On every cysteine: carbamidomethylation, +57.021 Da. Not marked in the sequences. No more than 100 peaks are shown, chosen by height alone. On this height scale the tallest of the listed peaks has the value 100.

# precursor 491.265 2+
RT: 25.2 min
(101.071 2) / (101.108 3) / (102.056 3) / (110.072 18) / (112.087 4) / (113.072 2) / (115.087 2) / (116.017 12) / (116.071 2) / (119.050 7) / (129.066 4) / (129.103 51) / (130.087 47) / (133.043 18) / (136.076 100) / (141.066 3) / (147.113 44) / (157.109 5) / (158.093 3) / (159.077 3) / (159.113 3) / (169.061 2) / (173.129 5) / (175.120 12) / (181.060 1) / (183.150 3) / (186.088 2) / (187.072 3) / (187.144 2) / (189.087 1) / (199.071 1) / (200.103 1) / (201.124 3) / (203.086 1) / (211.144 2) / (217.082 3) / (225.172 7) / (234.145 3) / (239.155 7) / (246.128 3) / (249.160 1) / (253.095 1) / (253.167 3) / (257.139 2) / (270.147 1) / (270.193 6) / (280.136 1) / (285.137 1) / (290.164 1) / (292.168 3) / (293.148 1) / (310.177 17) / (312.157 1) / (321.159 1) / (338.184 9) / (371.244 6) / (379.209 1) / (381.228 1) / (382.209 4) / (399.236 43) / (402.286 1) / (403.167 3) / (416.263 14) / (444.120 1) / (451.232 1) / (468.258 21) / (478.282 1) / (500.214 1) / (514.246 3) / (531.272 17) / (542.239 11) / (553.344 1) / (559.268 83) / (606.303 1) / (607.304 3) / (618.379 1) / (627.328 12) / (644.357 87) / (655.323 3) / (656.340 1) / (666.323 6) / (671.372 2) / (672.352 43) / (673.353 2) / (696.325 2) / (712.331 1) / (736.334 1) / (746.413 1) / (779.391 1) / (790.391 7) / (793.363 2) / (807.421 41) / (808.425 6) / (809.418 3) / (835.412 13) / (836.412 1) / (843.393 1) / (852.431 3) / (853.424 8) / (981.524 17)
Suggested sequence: RLECLYK
Est. probability: 0.99
Other candidates: none
Theoretical neutral mass: 980.5113 Da; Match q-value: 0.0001; Protein match: Histidine kinase/HSP90-like ATPase domain-containing protein (HMPREF9195_01938, A0AA87TG24); Measured neutral mass: 980.515 Da; Order not fixed by the main ion series: R1-L2
Interpreted peaks: 147.113 y1, 310.177 y2, 712.331 y5, 270.193 b2, 399.236 b3, 559.268 b4, 280.136 b4(2+), 672.352 b5, 835.412 b6, 129.103 y1-18, 130.087 y1-17, 292.168 y2-18, 293.148 y2-17, 253.167 b2-17, 381.228 b3-18, 382.209 b3-17, 542.239 b4-17, 655.323 b5-17, 371.244 a3, 531.272 a4, 644.357 a5, 807.421 a6, 981.524 parent, 403.167 internal LEC, 101.108 K immonium, 102.056 E immonium, 112.087 R-17 immonium, 133.043 C(cam) immonium, 136.076 Y immonium, 673.353 b5 13C, 808.425 a6 13C, 836.412 b6 13C

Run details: Proteins were digested with trypsin. The mass spectrometer was Q Exactive.